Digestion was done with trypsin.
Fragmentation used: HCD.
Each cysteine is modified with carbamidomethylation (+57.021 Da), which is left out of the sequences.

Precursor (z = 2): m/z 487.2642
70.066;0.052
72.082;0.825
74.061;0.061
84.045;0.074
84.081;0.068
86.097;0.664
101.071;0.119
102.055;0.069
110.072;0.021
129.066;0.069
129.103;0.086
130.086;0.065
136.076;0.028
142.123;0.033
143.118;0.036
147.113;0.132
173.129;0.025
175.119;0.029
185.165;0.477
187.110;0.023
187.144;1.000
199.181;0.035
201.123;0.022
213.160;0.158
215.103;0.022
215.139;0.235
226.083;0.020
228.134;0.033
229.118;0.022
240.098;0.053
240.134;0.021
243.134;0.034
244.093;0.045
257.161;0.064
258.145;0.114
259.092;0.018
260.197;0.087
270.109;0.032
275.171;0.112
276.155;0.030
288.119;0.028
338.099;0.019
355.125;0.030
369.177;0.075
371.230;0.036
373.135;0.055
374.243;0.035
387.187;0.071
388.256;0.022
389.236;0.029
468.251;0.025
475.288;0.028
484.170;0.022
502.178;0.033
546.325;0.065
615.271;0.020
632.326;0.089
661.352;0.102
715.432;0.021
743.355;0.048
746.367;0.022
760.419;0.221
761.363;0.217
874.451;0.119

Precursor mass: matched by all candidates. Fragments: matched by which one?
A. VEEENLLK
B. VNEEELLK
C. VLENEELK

Answer C: VLENEELK.

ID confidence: confident, 99%
Fragment assignments: {"147.113": "y1+", "260.197": "y2+", "389.236": "y3+", "632.326": "y5+", "761.363": "y6+", "874.451": "y7+", "213.160": "b2+", "129.103": "y1-H2O+", "130.086": "y1-NH3+", "371.230": "y3-H2O+", "743.355": "y6-H2O+", "185.165": "a2+", "215.139": "int. LE-CO", "226.083": "int. EN-H2O", "243.134": "int. LE", "244.093": "int. EN", "259.092": "int. EE", "355.125": "int. ENE-H2O", "373.135": "int. ENE", "502.178": "int. ENEE", "72.082": "Imm-V", "84.045": "Imm-E-H2O", "84.081": "Imm-K-NH3", "86.097": "Imm-L/I", "102.055": "Imm-E"}